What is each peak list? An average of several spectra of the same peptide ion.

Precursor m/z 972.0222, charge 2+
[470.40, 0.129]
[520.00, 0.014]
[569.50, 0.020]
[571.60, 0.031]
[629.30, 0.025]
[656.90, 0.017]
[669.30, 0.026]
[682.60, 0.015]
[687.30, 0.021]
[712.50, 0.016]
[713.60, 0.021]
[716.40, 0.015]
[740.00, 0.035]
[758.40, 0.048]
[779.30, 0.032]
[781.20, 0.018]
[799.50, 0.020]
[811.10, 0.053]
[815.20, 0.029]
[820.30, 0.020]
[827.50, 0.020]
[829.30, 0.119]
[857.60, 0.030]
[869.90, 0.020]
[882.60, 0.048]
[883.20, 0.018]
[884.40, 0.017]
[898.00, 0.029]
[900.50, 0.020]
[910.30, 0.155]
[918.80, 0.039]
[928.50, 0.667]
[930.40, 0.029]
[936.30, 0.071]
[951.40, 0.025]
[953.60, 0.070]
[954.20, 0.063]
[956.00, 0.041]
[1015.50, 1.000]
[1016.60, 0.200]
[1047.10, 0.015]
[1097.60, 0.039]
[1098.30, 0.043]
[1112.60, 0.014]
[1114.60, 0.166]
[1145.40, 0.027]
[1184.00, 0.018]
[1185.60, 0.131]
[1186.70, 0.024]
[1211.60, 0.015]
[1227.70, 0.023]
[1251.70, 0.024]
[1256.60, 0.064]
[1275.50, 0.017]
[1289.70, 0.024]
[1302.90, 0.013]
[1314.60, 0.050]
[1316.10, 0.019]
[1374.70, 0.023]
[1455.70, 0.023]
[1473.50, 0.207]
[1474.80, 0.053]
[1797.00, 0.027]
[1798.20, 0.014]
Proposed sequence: EEVTDLAAVPDAYVPIIK - 0.99
Modifications: none
Matched intensity: 70%
Protein match: Poly(A) polymerase pla1 (pla1, Q10295)
Position in protein: 127-144
Protein's organism: Schizosaccharomyces pombe
Peak annotations: 470.40 y(4) | 1015.50 y(9) | 1114.60 y(10) | 1185.60 y(11) | 1256.60 y(12) | 687.30 b(6) | 758.40 b(7) | 829.30 b(8) | 928.50 b(9) | 1211.60 b(12) | 1374.70 b(13) | 1473.50 b(14) | 1097.60 y(10)-NH3 | 669.30 b(6)-H2O | 910.30 b(9)-H2O | 1455.70 b(14)-H2O | 1016.60 y(9) isotope | 1186.70 y(11) isotope

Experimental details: Taxonomy: Schizosaccharomyces pombe. Fragmentation method: CID. The fragment scans are low resolution (about ±0.5 m/z).